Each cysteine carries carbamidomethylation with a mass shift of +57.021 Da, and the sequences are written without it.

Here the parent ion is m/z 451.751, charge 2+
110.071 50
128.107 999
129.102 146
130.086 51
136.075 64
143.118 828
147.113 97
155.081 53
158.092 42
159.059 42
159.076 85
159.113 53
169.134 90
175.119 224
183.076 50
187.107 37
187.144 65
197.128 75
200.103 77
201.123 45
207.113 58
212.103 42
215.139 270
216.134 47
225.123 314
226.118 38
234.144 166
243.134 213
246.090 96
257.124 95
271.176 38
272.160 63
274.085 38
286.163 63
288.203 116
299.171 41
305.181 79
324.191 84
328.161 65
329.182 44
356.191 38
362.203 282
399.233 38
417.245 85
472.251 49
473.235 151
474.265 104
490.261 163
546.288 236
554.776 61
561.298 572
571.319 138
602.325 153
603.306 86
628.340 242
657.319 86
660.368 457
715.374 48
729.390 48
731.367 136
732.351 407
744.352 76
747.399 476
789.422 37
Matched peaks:
147.113 → y1 +K
234.144 → y2 +S
305.181 → y3 +A
362.203 → y4 +G
490.261 → y5 +Q
561.298 → y6 +A
660.368 → y7 +V
747.399 → y8 +S
243.134 → b2 +(ac)-IS
129.102 → y1-H2O
130.086 → y1-NH3
216.134 → y2-H2O
472.251 → y5-H2O
473.235 → y5-NH3
729.390 → y8-H2O
225.123 → b2-H2O
324.191 → b3-H2O
128.107 → a1
215.139 → a2
159.076 → AS internal
159.113 → SV-CO internal
187.107 → SV internal
200.103 → AQ internal
257.124 → AQG internal
299.171 → VAQ internal
328.161 → AQGA internal
356.191 → VAQG internal
Sequences that fit: {"(ac)-ISVAQGASK": "99%"}
Chemical formula: C38H67N11O14 | Calculated mass: 901.4869 Da | Bonds covered: 8 of 8 | From protein: IgGFc-binding protein (FCGBP, Q9Y6R7) | Neutral mass: 901.487 Da

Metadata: This sample is of Homo sapiens origin. Conditions of this sample: clinical group: histologically normal; time: adult; material: rectum; extract: SDS-PAGE gel protein fractionation; method: gel fractionation, LTQ Orbitrap Elite; fraction: 16. The proteins underwent trypsin digestion. For these spectra the fragmentation method was HCD.